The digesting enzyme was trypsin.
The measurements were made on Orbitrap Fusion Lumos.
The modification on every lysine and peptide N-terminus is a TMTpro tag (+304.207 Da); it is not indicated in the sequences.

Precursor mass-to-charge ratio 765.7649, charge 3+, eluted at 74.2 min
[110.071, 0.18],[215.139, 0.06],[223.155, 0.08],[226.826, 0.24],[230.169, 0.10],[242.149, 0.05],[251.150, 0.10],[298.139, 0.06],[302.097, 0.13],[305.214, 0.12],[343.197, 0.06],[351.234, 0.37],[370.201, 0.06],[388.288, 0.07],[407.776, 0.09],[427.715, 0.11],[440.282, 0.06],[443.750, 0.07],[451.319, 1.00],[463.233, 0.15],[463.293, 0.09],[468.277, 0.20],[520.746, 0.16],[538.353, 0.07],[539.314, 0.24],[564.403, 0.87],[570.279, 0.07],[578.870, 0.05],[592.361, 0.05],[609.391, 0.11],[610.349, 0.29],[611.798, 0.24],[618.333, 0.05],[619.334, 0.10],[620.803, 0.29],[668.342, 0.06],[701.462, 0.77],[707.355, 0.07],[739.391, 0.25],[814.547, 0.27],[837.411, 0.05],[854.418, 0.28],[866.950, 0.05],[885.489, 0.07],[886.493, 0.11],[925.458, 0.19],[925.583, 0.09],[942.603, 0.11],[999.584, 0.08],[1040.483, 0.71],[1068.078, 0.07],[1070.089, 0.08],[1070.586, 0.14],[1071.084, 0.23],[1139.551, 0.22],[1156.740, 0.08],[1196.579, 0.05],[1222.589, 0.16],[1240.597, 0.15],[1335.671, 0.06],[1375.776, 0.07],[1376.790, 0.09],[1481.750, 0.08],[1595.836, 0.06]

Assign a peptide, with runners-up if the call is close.
YAAEDADVTLQLHLK
How sure: near certain

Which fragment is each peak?
Imm-H at 110.071 | internal-TL at 215.139 | internal-LH-CO at 223.155 | internal-LQ at 242.149 | internal-LH at 251.150 | internal-DAD at 302.097 | cleaved tag at 305.214 | internal-TLQ at 343.197 | y3^2 at 351.234 | y4^2 at 407.776 | a1 at 440.282 | y1 at 451.319 | y5-NH3^2 at 463.293 | b1 at 468.277 | b2 at 539.314 | y2 at 564.403 | y7^2 at 578.870 | b3 at 610.349 | y3 at 701.462 | b4 at 739.391 | y4 at 814.547 | b5 at 854.418 | b6 at 925.458 | y5-NH3 at 925.583 | y5 at 942.603 | b7 at 1040.483 | b8 at 1139.551 | y7 at 1156.740 | b9-H2O at 1222.589 | b9 at 1240.597 | b10-H2O at 1335.671 | b11 at 1481.750

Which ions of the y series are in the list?
y1, y2, y3, y4, y5 and y7.

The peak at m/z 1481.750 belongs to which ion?
m/z 1481.750 = b11; the first 11 residues (YAAEDADVTLQ), charge 1+.